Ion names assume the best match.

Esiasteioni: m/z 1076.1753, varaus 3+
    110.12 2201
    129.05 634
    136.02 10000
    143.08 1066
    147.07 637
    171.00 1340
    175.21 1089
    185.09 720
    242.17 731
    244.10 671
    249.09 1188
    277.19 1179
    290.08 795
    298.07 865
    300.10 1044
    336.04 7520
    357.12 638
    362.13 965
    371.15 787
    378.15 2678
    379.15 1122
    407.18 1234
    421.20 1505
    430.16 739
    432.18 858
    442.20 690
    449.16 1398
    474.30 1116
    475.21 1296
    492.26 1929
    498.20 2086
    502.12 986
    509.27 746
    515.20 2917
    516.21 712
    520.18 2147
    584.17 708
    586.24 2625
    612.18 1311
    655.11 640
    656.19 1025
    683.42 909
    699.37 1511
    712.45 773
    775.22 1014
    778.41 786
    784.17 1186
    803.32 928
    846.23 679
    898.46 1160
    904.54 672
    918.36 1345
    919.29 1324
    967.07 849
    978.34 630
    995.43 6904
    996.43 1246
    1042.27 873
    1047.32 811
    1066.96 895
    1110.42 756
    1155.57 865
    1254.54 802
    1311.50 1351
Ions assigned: 110.12 Imm-H, 129.05 y1-H2O, 136.02 Imm-Y, 147.07 y1, 336.04 b3, 378.15 y3, 421.20 a4, 449.16 b4, 498.20 y4-NH3 or y9 2+, 502.12 b5-H2O, 515.20 y4, 516.21 y4 isotope, 520.18 b5, 586.24 y5, 656.19 y13 2+, 699.37 y6, 898.46 y8, 918.36 y18 2+, 967.07 y19 2+, 995.43 y9, 996.43 y9 isotope, 1110.42 y10, 1155.57 y22-H2O 2+, 1254.54 y12, 1311.50 y13
Sequence: GDYLAYSEEEHPVALQLGGSDPAQLAHC[Carbamidomethyl]AK
Assignment confidence: 99%
Mods: carbamidomethylation on C28
Chemical formula: C140H212N38O48S
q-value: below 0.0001
Precursor neutral mass: 3225.504 Da

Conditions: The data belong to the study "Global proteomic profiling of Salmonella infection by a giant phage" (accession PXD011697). Sample organism: Salmonella phage SPN3US. The protease used was trypsin. MS used: Orbitrap Fusion Lumos. Fragment tolerance: 0.5 m/z.